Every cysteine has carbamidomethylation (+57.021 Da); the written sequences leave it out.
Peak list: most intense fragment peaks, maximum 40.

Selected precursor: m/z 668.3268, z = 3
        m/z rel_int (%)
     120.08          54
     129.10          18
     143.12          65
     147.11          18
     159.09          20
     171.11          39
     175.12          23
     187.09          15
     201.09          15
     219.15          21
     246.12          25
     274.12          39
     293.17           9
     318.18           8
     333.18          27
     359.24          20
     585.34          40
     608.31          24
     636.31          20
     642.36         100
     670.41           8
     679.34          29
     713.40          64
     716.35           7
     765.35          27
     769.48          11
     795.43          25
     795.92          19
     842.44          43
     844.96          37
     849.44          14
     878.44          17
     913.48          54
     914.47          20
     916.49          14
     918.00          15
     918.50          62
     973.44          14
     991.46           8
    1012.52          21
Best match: SWATSSIEEVAEAGPEALR
Confidence: 90%
Calculated mass: 2001.9643 Da
Explained intensity: 51%
Bonds covered: 8 of 18
Protein match: 2-Hydroxyacid oxidase 1 (HAO1, Q9UJM8)
Species: Homo sapiens
Residues the ladder does not order: S1-W2, A3-V10, P15-E16, A17-L18
Peak labels: 143.12 -> internal-VA-CO, 159.09 -> Imm-W, 171.11 -> internal-VA, 175.12 -> y1, 201.09 -> internal-AE, 246.12 -> a2, 274.12 -> b2, 293.17 -> y5²⁺, 359.24 -> y3, 585.34 -> y5, 642.36 -> y6, 713.40 -> y7, 842.44 -> y8, 913.48 -> y9, 973.44 -> b9-H2O

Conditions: The sample under study is from Homo sapiens. Fragmentation method: HCD.